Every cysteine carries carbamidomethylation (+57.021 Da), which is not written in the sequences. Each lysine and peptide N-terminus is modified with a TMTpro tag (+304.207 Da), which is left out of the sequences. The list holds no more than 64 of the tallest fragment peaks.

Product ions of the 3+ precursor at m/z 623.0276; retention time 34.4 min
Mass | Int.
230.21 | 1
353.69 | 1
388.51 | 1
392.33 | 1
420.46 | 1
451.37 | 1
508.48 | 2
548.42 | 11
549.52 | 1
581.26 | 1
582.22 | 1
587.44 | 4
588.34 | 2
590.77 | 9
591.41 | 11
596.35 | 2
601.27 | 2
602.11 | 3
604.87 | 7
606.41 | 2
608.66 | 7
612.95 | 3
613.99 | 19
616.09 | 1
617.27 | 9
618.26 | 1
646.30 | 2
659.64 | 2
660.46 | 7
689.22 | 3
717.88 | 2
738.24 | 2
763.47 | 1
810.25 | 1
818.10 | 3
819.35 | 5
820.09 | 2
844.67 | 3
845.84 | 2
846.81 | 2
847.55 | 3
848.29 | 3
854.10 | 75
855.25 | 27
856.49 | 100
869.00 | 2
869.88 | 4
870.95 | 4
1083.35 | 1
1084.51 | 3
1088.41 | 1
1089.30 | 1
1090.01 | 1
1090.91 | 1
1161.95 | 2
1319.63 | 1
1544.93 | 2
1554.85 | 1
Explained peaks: 548.42 = y2, 549.52 = y2 M+1, 587.44 = b9-H2O^2, 617.27 = precursor-H2O^3, 660.46 = b10^2, 738.24 = y11^2
ID: SGTRPGPFSQPK [0.90]
Modified residues: only the fixed ones
Molecular formula: C71[13C]14H137N19[15N]4O23
Theoretical neutral mass: 1866.0609 Da
Precursor error: +0.1 ppm
Share of listed intensity explained: 9%
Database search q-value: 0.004
From protein: MICAL-like protein 1 (MICALL1, Q8N3F8)
Protein positions: 227-238
Organism: Homo sapiens

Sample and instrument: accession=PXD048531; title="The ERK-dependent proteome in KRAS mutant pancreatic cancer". Taxon: Homo sapiens. Conditions of this sample: material: cultured cells; health: pancreatic ductal adenocarcinoma (KRAS mutant); extract: total peptides (global proteome); multiplexed conditions: SCH772984 1 uM vs vehicle (DMSO), 1 h and 24 h; fraction: 16. Digestion protease: trypsin. Spectra were acquired by CID fragmentation; the instrument was Orbitrap Fusion Lumos. MS2 resolution: low (0.5 m/z tolerance).